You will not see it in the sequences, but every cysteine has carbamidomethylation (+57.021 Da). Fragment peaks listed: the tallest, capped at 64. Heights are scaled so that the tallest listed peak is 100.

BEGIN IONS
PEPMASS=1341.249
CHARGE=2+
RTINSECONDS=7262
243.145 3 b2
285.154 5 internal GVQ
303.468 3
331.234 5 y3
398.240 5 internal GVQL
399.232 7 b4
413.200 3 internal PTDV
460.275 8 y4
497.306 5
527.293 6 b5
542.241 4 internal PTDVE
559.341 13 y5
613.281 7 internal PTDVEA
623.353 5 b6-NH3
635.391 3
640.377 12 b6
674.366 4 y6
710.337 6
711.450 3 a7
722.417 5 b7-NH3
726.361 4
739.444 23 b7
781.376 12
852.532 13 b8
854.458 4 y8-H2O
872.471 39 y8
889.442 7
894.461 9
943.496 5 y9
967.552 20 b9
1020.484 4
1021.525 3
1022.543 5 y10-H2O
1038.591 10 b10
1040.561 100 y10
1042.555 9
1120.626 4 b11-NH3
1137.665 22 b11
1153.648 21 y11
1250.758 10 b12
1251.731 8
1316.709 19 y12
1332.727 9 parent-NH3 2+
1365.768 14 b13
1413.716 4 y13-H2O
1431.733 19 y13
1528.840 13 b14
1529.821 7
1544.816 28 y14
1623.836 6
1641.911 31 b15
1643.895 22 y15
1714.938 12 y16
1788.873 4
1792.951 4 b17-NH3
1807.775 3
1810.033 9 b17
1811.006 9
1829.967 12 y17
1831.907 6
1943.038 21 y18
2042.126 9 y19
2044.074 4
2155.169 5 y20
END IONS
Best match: NKGVQLVLDAVLDYLPAPTDVEAIK (almost certain, 99%)
Elemental formula: C122H201N29O38 | Calculated mass: 2680.4687 Da | Share of listed intensity explained: 84% | Bonds covered: 19 of 24 | Protein: Elongation factor G (fusA, A0ABN3ZF15) | Protein positions: 264-288 | Measured neutral mass: 2680.483 Da | Order taken from the database: N1-K2, G3-V4, P18-T19, A23-K25

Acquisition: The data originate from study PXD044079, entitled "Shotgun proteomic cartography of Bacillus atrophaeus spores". Biological source: Bacillus atrophaeus ATCC 9372. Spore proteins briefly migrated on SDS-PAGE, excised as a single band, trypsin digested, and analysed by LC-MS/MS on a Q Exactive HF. Recorded for this sample: strain: ATCC 9372; material: spores; extract: SDS-PAGE single band, trypsin digest. Enzymatic digestion was performed using trypsin. The spectra were recorded on Q Exactive HF.